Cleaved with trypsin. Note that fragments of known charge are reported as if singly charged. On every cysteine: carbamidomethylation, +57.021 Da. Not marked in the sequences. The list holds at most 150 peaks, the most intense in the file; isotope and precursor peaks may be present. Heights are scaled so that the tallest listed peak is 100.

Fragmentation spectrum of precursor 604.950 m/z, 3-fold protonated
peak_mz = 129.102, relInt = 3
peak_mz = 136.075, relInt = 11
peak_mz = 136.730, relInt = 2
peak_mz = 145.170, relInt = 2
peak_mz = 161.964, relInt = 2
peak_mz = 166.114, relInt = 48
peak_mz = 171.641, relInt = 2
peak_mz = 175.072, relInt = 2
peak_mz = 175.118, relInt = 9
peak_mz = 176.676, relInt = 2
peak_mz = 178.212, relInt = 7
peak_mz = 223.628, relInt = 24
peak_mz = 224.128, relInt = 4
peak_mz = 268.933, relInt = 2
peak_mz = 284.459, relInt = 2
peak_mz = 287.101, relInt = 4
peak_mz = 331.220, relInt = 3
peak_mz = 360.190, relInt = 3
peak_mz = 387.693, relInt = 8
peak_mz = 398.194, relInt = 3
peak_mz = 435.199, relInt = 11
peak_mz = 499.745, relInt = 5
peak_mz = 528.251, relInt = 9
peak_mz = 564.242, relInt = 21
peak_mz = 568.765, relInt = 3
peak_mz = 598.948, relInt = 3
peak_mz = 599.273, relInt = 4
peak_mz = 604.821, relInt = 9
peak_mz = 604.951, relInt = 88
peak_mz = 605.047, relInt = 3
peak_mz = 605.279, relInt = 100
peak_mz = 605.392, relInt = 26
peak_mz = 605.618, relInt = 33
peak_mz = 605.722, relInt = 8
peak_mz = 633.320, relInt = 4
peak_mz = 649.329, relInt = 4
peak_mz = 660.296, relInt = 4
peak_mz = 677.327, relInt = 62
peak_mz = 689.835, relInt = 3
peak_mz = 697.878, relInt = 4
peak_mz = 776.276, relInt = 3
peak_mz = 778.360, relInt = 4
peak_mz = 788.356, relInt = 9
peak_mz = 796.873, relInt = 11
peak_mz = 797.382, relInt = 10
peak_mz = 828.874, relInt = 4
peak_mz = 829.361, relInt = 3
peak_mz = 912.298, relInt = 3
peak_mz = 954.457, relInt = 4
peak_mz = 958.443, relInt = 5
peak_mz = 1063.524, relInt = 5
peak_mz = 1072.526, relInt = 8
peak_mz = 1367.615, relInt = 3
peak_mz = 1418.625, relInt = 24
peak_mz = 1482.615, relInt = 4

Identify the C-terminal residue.
It is arginine (R).

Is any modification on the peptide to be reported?
Yes, this peptide carries oxidation on M8.

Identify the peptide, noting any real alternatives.
RYDELPPM[+15.9949]YADDRR
Confidence: confident, 99%

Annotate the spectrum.
immonium Y = 136.075, y(2)(2+) = 166.114, y(1) = 175.118, y(3)(2+) = 223.628, y(3)(2+)+i = 224.128, y(2) = 331.220, b(6)(2+) = 387.693, y(6)(2+) = 398.194, b(3) = 435.199, b(4) = 564.242, y(9)(2+) = 568.765, precursor-H2O(3+) = 598.948, precursor-NH3(3+) = 599.273, precursor(3+) = 604.951, a(5) = 649.329, b(5)-NH3 = 660.296, b(5) = 677.327, y(11)(2+) = 689.835, y(6)-NH3 = 778.360, y(13)-CH4SO(2+) = 796.873, y(13)(2+) = 828.874, y(9)-CH4SO = 1072.526, b(11) = 1367.615, b(12)-CH4SO = 1418.625, b(12) = 1482.615

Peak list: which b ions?
b3, b4, b5, b6, b11 and b12.

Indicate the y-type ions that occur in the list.
y1, y2, y3, y6, y9, y11 and y13.

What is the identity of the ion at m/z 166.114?
The peak at m/z 166.114 is the ion y(2)(2+), which here means the last 2 residues (RR), charge 2+.

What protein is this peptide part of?
RNA-binding protein 4.1-like isoform X1 (LOC113504925, A0A7E5WR67, Trichoplusia ni), residues 194 to 207.